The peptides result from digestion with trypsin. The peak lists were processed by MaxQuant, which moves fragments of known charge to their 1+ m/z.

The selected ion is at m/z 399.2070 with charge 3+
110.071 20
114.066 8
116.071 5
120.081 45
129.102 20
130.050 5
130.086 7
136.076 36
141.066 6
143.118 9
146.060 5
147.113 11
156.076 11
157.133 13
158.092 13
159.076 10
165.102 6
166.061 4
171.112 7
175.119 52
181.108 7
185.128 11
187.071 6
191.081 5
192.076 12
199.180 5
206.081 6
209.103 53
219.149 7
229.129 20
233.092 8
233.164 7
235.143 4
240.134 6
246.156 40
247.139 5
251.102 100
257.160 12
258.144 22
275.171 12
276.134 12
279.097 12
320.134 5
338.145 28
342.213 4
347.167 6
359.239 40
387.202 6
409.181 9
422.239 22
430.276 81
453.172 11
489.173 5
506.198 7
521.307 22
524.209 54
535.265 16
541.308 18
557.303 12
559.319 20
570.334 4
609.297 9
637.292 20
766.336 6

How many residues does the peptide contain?
It has 11 residues.

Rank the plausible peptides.
AHEADLEALAR (confident)

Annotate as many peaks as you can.
110.07 is imm(H), 157.13 is internal AL-CO, 158.09 is y1-NH3, 159.08 is internal AD-CO, 175.12 is y1, 181.11 is a2, 185.13 is internal AL, 187.07 is internal AD, 209.10 is b2, 229.13 is y2-NH3, 246.16 is y2, 320.13 is b3-H2O, 338.15 is b3, 342.21 is y3-NH3, 359.24 is y3, 409.18 is b4, 430.28 is y4, 453.17 is internal HEAD, 506.20 is b5-H2O, 524.21 is b5, 541.31 is y5-H2O, 559.32 is y5, 609.30 is a6, 637.29 is b6, 766.34 is b7